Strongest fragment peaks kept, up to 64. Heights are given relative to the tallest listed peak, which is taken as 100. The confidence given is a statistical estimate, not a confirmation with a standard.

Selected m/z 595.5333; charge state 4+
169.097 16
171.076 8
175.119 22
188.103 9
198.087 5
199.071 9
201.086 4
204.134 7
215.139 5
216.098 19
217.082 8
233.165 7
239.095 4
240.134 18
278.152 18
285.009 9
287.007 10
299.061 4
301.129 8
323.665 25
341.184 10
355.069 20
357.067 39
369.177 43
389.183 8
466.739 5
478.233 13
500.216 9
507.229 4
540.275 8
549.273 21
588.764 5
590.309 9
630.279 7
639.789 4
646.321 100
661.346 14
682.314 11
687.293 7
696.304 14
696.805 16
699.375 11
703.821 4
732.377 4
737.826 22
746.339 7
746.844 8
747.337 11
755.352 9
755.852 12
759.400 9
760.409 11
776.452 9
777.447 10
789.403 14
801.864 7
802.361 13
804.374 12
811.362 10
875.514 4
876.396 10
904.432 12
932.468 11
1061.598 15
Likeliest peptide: NTLTHN[Deamidated]GHHYTNTQLPAAEMK
Probability: 0.45
Lower-ranked matches: NTLTHN[Deamidated]GHHYTNTQIPAAEMK (prob. 0.45)
Precursor neutral mass: 2378.104 Da
Peak identities for the leading candidate: {"y2": 278.152, "y4": 478.233, "y5": 549.273, "y6": 646.321, "y6++": 323.665, "y7": 759.400, "b2": 216.098, "b6": 682.314, "b8": 876.396, "b9++": 507.229, "b10++": 588.764, "b12++": 696.304, "y3-H2O": 389.183, "b2-H2O": 198.087, "b2-NH3": 199.071, "b11-H2O++": 630.279, "b12-H2O++": 687.293, "b13-H2O++": 737.826, "b14-H2O++": 801.864, "a2": 188.103, "internal PA": 169.097, "internal AE": 201.086, "internal TL": 215.139, "internal PAA": 240.134, "internal HY": 301.129, "internal PAAE": 369.177, "internal PAAEM": 500.216, "b12++ iso1": 696.805, "b14-H2O++ iso1": 802.361}

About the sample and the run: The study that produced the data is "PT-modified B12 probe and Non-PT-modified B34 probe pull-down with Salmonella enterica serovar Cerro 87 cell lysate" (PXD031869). Taxonomy: Salmonella enterica subsp. enterica serovar Cerro. Sample details: strain: Cerro 87; material: cell lysate pull-down; medium: LB; treatment: PT-modified DNA probe B12 pull-down. Proteolytic enzyme: trypsin. Which instrument? Q Exactive.